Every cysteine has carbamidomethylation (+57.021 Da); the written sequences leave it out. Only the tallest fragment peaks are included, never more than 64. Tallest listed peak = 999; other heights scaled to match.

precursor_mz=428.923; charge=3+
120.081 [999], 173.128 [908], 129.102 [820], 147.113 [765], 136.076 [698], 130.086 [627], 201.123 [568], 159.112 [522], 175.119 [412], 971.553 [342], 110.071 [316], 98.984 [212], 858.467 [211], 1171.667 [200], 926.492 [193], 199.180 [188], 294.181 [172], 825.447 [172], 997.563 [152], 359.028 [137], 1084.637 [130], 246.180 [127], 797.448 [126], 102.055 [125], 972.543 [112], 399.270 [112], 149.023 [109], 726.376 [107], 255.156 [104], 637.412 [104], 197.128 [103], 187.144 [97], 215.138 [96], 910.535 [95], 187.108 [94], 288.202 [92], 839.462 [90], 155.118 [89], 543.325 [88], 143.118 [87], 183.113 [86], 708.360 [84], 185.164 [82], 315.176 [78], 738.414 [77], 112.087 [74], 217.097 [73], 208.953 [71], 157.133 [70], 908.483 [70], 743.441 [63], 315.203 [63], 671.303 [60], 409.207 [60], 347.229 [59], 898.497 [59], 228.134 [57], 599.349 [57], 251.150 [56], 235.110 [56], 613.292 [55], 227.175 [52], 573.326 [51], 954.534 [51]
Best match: LSLLERPETVK
ID confidence: 0.99
PTMs: none | Molecular formula: C57H101N15O18 | Calculated monoisotopic mass: 1283.7449 Da | Backbone bonds with an ion: 8 of 10 | From protein: Putative geranylgeranyl pyrophosphate synthase (G4VP93) | Protein's organism: Schistosoma mansoni | Order not shown by the fragments: E5-R6, P7-E8
Ion assignments:
120.081 [999] <none>, 173.128 [908] <a2>, 129.102 [820] <y1-H2O>, 147.113 [765] <y1>, 136.076 [698] <none>, 130.086 [627] <y1-NH3>, 201.123 [568] <b2>, 159.112 [522] <none>, 175.119 [412] <none>, 971.553 [342] <y8>, 110.071 [316] <none>, 98.984 [212] <none>, 858.467 [211] <y7>, 1171.667 [200] <y10>, 926.492 [193] <none>, 199.180 [188] <none>, 294.181 [172] <none>, 825.447 [172] <none>, 997.563 [152] <none>, 359.028 [137] <none>, 1084.637 [130] <y9>, 246.180 [127] <y2>, 797.448 [126] <none>, 102.055 [125] <imm. E>, 972.543 [112] <none>, 399.270 [112] <none>, 149.023 [109] <none>, 726.376 [107] <none>, 255.156 [104] <none>, 637.412 [104] <none>, 197.128 [103] <none>, 187.144 [97] <none>, 215.138 [96] <none>, 910.535 [95] <none>, 187.108 [94] <none>, 288.202 [92] <none>, 839.462 [90] <none>, 155.118 [89] <none>, 543.325 [88] <none>, 143.118 [87] <none>, 183.113 [86] <b2-H2O>, 708.360 [84] <none>, 185.164 [82] <none>, 315.176 [78] <none>, 738.414 [77] <none>, 112.087 [74] <imm. R-NH3>, 217.097 [73] <none>, 208.953 [71] <none>, 157.133 [70] <none>, 908.483 [70] <none>, 743.441 [63] <none>, 315.203 [63] <none>, 671.303 [60] <none>, 409.207 [60] <none>, 347.229 [59] <y3>, 898.497 [59] <none>, 228.134 [57] <none>, 599.349 [57] <none>, 251.150 [56] <none>, 235.110 [56] <none>, 613.292 [55] <none>, 227.175 [52] <none>, 573.326 [51] <y5>, 954.534 [51] <none>

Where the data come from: The sample was taken from Schistosoma mansoni. Sample details: material: male head; time: adult, 45 days after mouse infection; sex: male. The proteins were cleaved with trypsin.